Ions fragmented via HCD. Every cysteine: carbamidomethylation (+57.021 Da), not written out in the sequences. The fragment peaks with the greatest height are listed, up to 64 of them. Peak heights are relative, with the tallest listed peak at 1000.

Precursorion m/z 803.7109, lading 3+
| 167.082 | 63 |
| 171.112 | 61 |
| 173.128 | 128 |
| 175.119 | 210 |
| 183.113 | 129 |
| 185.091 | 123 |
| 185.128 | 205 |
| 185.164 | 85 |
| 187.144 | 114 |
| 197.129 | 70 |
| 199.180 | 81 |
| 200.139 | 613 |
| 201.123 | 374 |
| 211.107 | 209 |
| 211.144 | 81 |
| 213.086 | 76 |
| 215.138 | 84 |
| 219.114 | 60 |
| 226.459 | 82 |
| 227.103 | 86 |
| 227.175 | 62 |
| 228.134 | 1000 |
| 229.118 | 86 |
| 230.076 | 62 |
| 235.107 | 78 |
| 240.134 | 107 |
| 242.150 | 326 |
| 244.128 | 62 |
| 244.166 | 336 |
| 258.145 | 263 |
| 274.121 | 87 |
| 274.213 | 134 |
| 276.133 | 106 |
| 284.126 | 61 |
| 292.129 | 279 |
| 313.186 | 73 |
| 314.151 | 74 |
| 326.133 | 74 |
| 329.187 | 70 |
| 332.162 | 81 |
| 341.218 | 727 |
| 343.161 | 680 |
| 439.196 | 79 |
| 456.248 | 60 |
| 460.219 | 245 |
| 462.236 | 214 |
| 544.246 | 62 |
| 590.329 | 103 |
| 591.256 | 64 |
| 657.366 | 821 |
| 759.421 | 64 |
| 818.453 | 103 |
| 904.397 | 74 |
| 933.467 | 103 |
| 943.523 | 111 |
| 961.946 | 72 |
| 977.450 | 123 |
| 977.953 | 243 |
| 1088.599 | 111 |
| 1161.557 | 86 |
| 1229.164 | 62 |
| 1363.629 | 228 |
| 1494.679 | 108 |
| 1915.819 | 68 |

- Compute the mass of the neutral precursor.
  The m/z less the proton mass (1.00728), all multiplied by 3, is 2408.111 Da.

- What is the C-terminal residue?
  Lysine [K].

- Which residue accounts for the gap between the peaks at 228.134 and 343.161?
  The spacing of 115.027 matches aspartate (D), whose residue mass is 115.027.

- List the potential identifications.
  NLDIPSFQMSDDIDDIKWEK, probability 0.99

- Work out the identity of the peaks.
  200.14 is a2, 211.11 is b2-NH3, 228.13 is b2, 258.15 is y2-H2O, 314.15 is internal PSF-H2O, 326.13 is b3-NH3, 332.16 is internal PSF, 343.16 is b3, 456.25 is b4, 460.22 is internal PSFQ, 462.24 is y3, 590.33 is y4, 591.26 is internal PSFQM, 933.47 is y7, 977.45 is y16(2+), 977.95 is y16(2+) iso1, 1363.63 is y11, 1494.68 is y12

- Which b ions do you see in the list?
  b2, b3 and b4.